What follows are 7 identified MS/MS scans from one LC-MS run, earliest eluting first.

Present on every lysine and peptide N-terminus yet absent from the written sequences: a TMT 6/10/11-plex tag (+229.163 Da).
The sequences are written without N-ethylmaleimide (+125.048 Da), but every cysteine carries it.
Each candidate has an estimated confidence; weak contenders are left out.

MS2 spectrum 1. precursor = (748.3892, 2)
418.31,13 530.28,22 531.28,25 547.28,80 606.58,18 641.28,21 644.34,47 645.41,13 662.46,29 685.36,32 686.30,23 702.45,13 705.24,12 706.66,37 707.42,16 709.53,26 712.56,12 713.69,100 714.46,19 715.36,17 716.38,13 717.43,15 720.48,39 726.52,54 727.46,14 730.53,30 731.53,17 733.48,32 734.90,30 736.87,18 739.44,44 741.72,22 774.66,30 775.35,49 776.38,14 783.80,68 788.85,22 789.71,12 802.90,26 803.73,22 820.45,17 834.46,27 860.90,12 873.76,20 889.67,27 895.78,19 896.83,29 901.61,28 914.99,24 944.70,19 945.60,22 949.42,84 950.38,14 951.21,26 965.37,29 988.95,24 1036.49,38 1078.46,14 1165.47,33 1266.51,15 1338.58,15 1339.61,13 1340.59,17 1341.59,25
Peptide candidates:
* TSLMSAESPTSR	confident, 99%
Annotation:
418.31,13 [b2] 530.28,22 [?] 531.28,25 [b3] 547.28,80 [y5] 606.58,18 [?] 641.28,21 [?] 644.34,47 [b4-H2O] 645.41,13 [b4-H2O 13C] 662.46,29 [b4] 685.36,32 [?] 686.30,23 [?] 702.45,13 [?] 705.24,12 [?] 706.66,37 [?] 707.42,16 [?] 709.53,26 [?] 712.56,12 [?] 713.69,100 [?] 714.46,19 [?] 715.36,17 [?] 716.38,13 [?] 717.43,15 [?] 720.48,39 [?] 726.52,54 [?] 727.46,14 [?] 730.53,30 [?] 731.53,17 [?] 733.48,32 [?] 734.90,30 [?] 736.87,18 [?] 739.44,44 [precursor-H2O(2+)] 741.72,22 [?] 774.66,30 [?] 775.35,49 [?] 776.38,14 [?] 783.80,68 [?] 788.85,22 [?] 789.71,12 [?] 802.90,26 [?] 803.73,22 [?] 820.45,17 [b6] 834.46,27 [y8] 860.90,12 [?] 873.76,20 [?] 889.67,27 [?] 895.78,19 [?] 896.83,29 [?] 901.61,28 [?] 914.99,24 [?] 944.70,19 [?] 945.60,22 [?] 949.42,84 [b7] 950.38,14 [b7 13C] 951.21,26 [?] 965.37,29 [y9] 988.95,24 [?] 1036.49,38 [b8] 1078.46,14 [y10] 1165.47,33 [y11] 1266.51,15 [?] 1338.58,15 [?] 1339.61,13 [?] 1340.59,17 [?] 1341.59,25 [?]

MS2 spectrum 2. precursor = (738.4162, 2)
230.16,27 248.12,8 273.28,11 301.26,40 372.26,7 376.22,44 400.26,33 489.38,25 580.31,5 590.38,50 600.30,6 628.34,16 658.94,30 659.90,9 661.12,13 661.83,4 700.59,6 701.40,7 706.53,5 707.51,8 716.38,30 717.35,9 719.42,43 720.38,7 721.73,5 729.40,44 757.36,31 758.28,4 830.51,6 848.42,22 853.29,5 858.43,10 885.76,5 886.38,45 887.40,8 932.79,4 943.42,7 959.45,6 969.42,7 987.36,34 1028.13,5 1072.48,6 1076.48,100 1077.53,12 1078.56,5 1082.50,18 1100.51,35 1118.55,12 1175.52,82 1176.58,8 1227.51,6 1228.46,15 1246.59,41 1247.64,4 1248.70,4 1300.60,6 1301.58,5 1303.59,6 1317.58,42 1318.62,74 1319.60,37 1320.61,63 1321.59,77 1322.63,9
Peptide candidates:
* AVCEETLK	confident, 99%
Annotation:
230.16,27 [?] 248.12,8 [?] 273.28,11 [a1] 301.26,40 [b1] 372.26,7 [a2] 376.22,44 [y1] 400.26,33 [b2] 489.38,25 [y2] 580.31,5 [?] 590.38,50 [y3] 600.30,6 [a3] 628.34,16 [b3] 658.94,30 [?] 659.90,9 [?] 661.12,13 [?] 661.83,4 [?] 700.59,6 [?] 701.40,7 [y4-H2O] 706.53,5 [?] 707.51,8 [?] 716.38,30 [?] 717.35,9 [?] 719.42,43 [y4] 720.38,7 [y4 13C] 721.73,5 [?] 729.40,44 [precursor-H2O(2+)] 757.36,31 [b4] 758.28,4 [b4 13C] 830.51,6 [y5-H2O] 848.42,22 [y5] 853.29,5 [?] 858.43,10 [a5] 885.76,5 [?] 886.38,45 [b5] 887.40,8 [b5 13C] 932.79,4 [?] 943.42,7 [?] 959.45,6 [a6] 969.42,7 [b6-H2O] 987.36,34 [b6] 1028.13,5 [?] 1072.48,6 [a7] 1076.48,100 [y6] 1077.53,12 [y6 13C] 1078.56,5 [?] 1082.50,18 [b7-H2O] 1100.51,35 [b7] 1118.55,12 [?] 1175.52,82 [y7] 1176.58,8 [y7 13C] 1227.51,6 [?] 1228.46,15 [?] 1246.59,41 [?] 1247.64,4 [?] 1248.70,4 [?] 1300.60,6 [?] 1301.58,5 [?] 1303.59,6 [?] 1317.58,42 [?] 1318.62,74 [?] 1319.60,37 [?] 1320.61,63 [?] 1321.59,77 [?] 1322.63,9 [?]

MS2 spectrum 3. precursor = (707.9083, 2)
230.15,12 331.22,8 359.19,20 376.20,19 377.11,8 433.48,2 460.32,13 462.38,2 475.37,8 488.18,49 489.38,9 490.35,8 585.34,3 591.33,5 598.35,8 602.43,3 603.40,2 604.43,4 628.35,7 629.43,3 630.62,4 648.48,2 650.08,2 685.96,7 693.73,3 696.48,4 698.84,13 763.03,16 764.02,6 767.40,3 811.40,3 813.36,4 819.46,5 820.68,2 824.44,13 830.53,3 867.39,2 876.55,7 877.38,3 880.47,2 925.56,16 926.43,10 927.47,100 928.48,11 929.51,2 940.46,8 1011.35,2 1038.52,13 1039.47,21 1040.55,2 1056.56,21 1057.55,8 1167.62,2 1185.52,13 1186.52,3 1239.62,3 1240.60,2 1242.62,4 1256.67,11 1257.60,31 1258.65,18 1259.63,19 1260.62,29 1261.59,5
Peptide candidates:
* EEPCLLK	confident, 99%
Annotation:
230.15,12 [?] 331.22,8 [a1] 359.19,20 [b1] 376.20,19 [y1] 377.11,8 [?] 433.48,2 [?] 460.32,13 [a2] 462.38,2 [?] 475.37,8 [?] 488.18,49 [b2] 489.38,9 [?] 490.35,8 [?] 585.34,3 [?] 591.33,5 [?] 598.35,8 [?] 602.43,3 [y3] 603.40,2 [?] 604.43,4 [?] 628.35,7 [?] 629.43,3 [?] 630.62,4 [?] 648.48,2 [?] 650.08,2 [?] 685.96,7 [?] 693.73,3 [?] 696.48,4 [?] 698.84,13 [precursor-H2O(2+)] 763.03,16 [?] 764.02,6 [?] 767.40,3 [?] 811.40,3 [?] 813.36,4 [b4] 819.46,5 [?] 820.68,2 [?] 824.44,13 [?] 830.53,3 [y4] 867.39,2 [?] 876.55,7 [?] 877.38,3 [?] 880.47,2 [?] 925.56,16 [?] 926.43,10 [b5] 927.47,100 [y5] 928.48,11 [y5 13C] 929.51,2 [?] 940.46,8 [?] 1011.35,2 [?] 1038.52,13 [y6-H2O] 1039.47,21 [b6] 1040.55,2 [b6 13C] 1056.56,21 [y6] 1057.55,8 [y6 13C] 1167.62,2 [?] 1185.52,13 [?] 1186.52,3 [?] 1239.62,3 [?] 1240.60,2 [?] 1242.62,4 [?] 1256.67,11 [?] 1257.60,31 [?] 1258.65,18 [?] 1259.63,19 [?] 1260.62,29 [?] 1261.59,5 [?]

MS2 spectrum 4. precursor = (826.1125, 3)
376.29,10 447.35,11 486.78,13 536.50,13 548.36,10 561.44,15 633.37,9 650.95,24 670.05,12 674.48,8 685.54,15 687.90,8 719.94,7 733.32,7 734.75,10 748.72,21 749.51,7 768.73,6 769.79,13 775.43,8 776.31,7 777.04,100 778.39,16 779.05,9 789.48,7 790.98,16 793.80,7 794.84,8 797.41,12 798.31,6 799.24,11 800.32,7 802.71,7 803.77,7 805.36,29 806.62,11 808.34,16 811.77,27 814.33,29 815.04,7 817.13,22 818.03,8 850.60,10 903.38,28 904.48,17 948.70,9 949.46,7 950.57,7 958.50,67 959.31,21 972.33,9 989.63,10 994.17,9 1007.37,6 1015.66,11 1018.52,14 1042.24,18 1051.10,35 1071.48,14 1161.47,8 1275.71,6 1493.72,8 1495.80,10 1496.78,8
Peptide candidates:
* SPMVEQAVQTSSVDNLNAK	fairly confident, 90%
Annotation:
376.29,10 [y1] 447.35,11 [y2] 486.78,13 [?] 536.50,13 [?] 548.36,10 [?] 561.44,15 [y3] 633.37,9 [?] 650.95,24 [b10(2+)] 670.05,12 [?] 674.48,8 [y4] 685.54,15 [b11-H2O(2+)] 687.90,8 [?] 719.94,7 [?] 733.32,7 [?] 734.75,10 [?] 748.72,21 [?] 749.51,7 [?] 768.73,6 [?] 769.79,13 [?] 775.43,8 [?] 776.31,7 [?] 777.04,100 [?] 778.39,16 [b13-H2O(2+)] 779.05,9 [?] 789.48,7 [?] 790.98,16 [?] 793.80,7 [?] 794.84,8 [?] 797.41,12 [?] 798.31,6 [?] 799.24,11 [?] 800.32,7 [?] 802.71,7 [?] 803.77,7 [?] 805.36,29 [?] 806.62,11 [?] 808.34,16 [?] 811.77,27 [?] 814.33,29 [?] 815.04,7 [?] 817.13,22 [?] 818.03,8 [?] 850.60,10 [?] 903.38,28 [y6] 904.48,17 [y6 13C] 948.70,9 [?] 949.46,7 [?] 950.57,7 [?] 958.50,67 [b16(2+)] 959.31,21 [?] 972.33,9 [b7] 989.63,10 [?] 994.17,9 [?] 1007.37,6 [?] 1015.66,11 [b17(2+)] 1018.52,14 [?] 1042.24,18 [b18-H2O(2+)] 1051.10,35 [b18(2+)] 1071.48,14 [?] 1161.47,8 [?] 1275.71,6 [?] 1493.72,8 [?] 1495.80,10 [?] 1496.78,8 [?]

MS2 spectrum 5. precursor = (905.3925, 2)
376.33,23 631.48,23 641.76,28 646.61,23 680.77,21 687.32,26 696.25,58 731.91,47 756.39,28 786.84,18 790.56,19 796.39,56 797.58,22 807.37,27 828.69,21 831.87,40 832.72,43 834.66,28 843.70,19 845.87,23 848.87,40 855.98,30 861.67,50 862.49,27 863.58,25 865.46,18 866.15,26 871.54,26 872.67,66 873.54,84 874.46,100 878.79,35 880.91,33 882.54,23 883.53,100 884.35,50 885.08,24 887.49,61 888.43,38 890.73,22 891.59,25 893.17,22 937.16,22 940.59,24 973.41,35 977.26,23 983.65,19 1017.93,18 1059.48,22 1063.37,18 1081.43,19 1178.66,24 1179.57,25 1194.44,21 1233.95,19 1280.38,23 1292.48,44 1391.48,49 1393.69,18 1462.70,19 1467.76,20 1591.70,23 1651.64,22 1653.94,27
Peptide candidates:
* FECGEDEQVAEAE	fairly confident, 90%
Annotation:
376.33,23 [?] 631.48,23 [?] 641.76,28 [?] 646.61,23 [?] 680.77,21 [?] 687.32,26 [?] 696.25,58 [?] 731.91,47 [?] 756.39,28 [?] 786.84,18 [?] 790.56,19 [?] 796.39,56 [?] 797.58,22 [?] 807.37,27 [?] 828.69,21 [?] 831.87,40 [?] 832.72,43 [?] 834.66,28 [?] 843.70,19 [?] 845.87,23 [?] 848.87,40 [?] 855.98,30 [?] 861.67,50 [?] 862.49,27 [?] 863.58,25 [?] 865.46,18 [?] 866.15,26 [?] 871.54,26 [?] 872.67,66 [?] 873.54,84 [?] 874.46,100 [?] 878.79,35 [?] 880.91,33 [?] 882.54,23 [?] 883.53,100 [?] 884.35,50 [?] 885.08,24 [?] 887.49,61 [?] 888.43,38 [?] 890.73,22 [?] 891.59,25 [?] 893.17,22 [?] 937.16,22 [?] 940.59,24 [?] 973.41,35 [?] 977.26,23 [?] 983.65,19 [?] 1017.93,18 [?] 1059.48,22 [y10-NH3] 1063.37,18 [?] 1081.43,19 [?] 1178.66,24 [?] 1179.57,25 [?] 1194.44,21 [?] 1233.95,19 [?] 1280.38,23 [?] 1292.48,44 [b8] 1391.48,49 [b9] 1393.69,18 [?] 1462.70,19 [b10] 1467.76,20 [?] 1591.70,23 [b11] 1651.64,22 [?] 1653.94,27 [?]

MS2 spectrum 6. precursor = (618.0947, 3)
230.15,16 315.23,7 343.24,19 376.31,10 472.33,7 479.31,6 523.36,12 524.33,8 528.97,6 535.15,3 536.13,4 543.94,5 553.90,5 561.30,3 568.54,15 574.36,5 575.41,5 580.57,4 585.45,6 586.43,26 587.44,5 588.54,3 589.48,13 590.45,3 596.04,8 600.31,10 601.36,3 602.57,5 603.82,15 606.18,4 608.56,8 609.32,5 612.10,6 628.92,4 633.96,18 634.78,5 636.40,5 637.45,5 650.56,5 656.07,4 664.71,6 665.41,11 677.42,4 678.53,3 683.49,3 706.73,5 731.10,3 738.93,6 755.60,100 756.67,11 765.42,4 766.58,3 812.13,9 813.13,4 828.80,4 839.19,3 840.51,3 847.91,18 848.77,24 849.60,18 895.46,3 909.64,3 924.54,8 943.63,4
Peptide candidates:
* LPGVSLLKPLK	confident, 99%
Annotation:
230.15,16 [?] 315.23,7 [a1] 343.24,19 [b1] 376.31,10 [y1] 472.33,7 [?] 479.31,6 [b3-H2O] 523.36,12 [?] 524.33,8 [?] 528.97,6 [y5(2+)] 535.15,3 [?] 536.13,4 [?] 543.94,5 [?] 553.90,5 [?] 561.30,3 [?] 568.54,15 [y3-H2O or a4] 574.36,5 [?] 575.41,5 [?] 580.57,4 [?] 585.45,6 [y6(2+)] 586.43,26 [y3] 587.44,5 [y3 13C] 588.54,3 [?] 589.48,13 [?] 590.45,3 [?] 596.04,8 [?] 600.31,10 [?] 601.36,3 [?] 602.57,5 [?] 603.82,15 [?] 606.18,4 [?] 608.56,8 [?] 609.32,5 [?] 612.10,6 [?] 628.92,4 [y7(2+)] 633.96,18 [b8(2+)] 634.78,5 [?] 636.40,5 [?] 637.45,5 [?] 650.56,5 [?] 656.07,4 [?] 664.71,6 [?] 665.41,11 [b5-H2O] 677.42,4 [?] 678.53,3 [?] 683.49,3 [b5] 706.73,5 [?] 731.10,3 [?] 738.93,6 [?] 755.60,100 [y10(2+)] 756.67,11 [?] 765.42,4 [?] 766.58,3 [?] 812.13,9 [?] 813.13,4 [?] 828.80,4 [?] 839.19,3 [?] 840.51,3 [?] 847.91,18 [?] 848.77,24 [?] 849.60,18 [?] 895.46,3 [?] 909.64,3 [b7] 924.54,8 [?] 943.63,4 [y4]

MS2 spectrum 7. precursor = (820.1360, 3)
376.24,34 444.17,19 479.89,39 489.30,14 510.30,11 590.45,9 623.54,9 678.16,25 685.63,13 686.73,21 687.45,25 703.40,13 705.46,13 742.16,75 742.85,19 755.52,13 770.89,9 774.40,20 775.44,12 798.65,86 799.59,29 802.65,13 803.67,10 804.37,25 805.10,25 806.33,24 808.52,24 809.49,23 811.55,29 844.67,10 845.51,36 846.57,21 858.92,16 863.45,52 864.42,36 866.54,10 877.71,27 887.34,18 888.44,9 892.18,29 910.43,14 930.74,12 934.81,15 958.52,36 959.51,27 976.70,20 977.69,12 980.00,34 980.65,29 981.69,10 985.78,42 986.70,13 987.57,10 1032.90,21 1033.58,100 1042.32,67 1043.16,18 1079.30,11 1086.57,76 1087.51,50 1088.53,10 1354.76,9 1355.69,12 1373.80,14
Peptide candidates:
* SVSEAALAQPEGLLGTDTLK	confident, 99%
Annotation:
376.24,34 [y1] 444.17,19 [?] 479.89,39 [b8(2+)] 489.30,14 [y2] 510.30,11 [?] 590.45,9 [y3] 623.54,9 [?] 678.16,25 [?] 685.63,13 [b12(2+)] 686.73,21 [y11(2+)] 687.45,25 [?] 703.40,13 [b5] 705.46,13 [y4] 742.16,75 [b13(2+)] 742.85,19 [?] 755.52,13 [?] 770.89,9 [?] 774.40,20 [b6] 775.44,12 [b6 13C] 798.65,86 [b14(2+)] 799.59,29 [?] 802.65,13 [?] 803.67,10 [?] 804.37,25 [?] 805.10,25 [?] 806.33,24 [?] 808.52,24 [?] 809.49,23 [?] 811.55,29 [?] 844.67,10 [?] 845.51,36 [?] 846.57,21 [?] 858.92,16 [?] 863.45,52 [y6] 864.42,36 [y6 13C] 866.54,10 [?] 877.71,27 [b16(2+)] 887.34,18 [b7] 888.44,9 [b7 13C] 892.18,29 [?] 910.43,14 [?] 930.74,12 [?] 934.81,15 [?] 958.52,36 [b8] 959.51,27 [b8 13C] 976.70,20 [y7 or b18-H2O(2+)] 977.69,12 [?] 980.00,34 [?] 980.65,29 [?] 981.69,10 [?] 985.78,42 [b18(2+)] 986.70,13 [?] 987.57,10 [?] 1032.90,21 [?] 1033.58,100 [?] 1042.32,67 [b19(2+)] 1043.16,18 [?] 1079.30,11 [?] 1086.57,76 [b9] 1087.51,50 [b9 13C] 1088.53,10 [?] 1354.76,9 [?] 1355.69,12 [?] 1373.80,14 [?]

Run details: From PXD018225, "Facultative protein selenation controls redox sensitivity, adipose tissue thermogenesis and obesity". Species of origin: Mus musculus. Peptides were produced with trypsin as the protease. Measured on LTQ Orbitrap Velos (CID). Low-resolution MS/MS; allow 0.5 m/z on fragment masses.